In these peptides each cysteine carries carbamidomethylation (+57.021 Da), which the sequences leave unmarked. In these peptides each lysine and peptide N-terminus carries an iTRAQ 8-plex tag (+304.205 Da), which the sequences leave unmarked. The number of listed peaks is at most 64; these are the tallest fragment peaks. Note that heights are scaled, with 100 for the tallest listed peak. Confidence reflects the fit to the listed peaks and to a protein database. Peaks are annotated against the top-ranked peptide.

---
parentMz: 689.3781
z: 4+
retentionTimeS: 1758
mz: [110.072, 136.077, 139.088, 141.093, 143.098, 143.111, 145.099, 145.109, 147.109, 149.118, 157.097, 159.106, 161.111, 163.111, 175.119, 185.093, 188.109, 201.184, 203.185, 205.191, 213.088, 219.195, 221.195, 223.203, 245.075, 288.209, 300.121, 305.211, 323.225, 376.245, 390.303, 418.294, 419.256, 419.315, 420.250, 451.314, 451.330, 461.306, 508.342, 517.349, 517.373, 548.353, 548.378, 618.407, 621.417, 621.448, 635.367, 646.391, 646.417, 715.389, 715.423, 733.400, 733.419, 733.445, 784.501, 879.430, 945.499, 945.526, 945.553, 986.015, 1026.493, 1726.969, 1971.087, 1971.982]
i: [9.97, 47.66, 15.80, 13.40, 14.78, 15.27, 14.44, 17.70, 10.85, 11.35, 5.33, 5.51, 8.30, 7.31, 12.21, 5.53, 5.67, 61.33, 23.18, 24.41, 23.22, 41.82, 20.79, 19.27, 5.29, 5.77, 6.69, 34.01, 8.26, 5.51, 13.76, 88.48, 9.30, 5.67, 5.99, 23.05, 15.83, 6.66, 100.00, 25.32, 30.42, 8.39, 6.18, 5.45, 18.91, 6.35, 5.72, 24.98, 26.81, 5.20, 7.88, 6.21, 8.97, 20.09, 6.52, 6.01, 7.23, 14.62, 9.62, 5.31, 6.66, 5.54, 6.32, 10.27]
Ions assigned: 451.314 y1 +K; 508.342 y2 +G; 621.417 y3 +L; 784.501 y4 +Y; 418.294 b1 +I; 517.373 b2 +V; 646.417 b3 +E; 733.445 b4 +S; 945.526 b6 +PD; 1726.969 b10; 986.015 b12^2 +ED; 715.423 b4-18; 390.303 a1; 618.407 a3; 300.121 int. SPD; 635.367 int. SKD; 136.077 immonium Y
Rank 1: IVESPDFSKDEDYLGK, 0.99
Chemical formula: C103[13C]21H196N27[15N]3O39
Theoretical neutral mass: 2753.4892 Da
Bonds covered: 10 of 15
Observed mass: 2753.483 Da
Order not shown by the fragments: P5-D6, F7-D10, E11-D12

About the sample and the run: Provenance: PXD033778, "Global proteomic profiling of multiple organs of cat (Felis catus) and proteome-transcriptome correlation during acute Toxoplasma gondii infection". Species of origin: Felis catus. Proteolytic enzyme: trypsin. Analysis was carried out on TripleTOF 5600.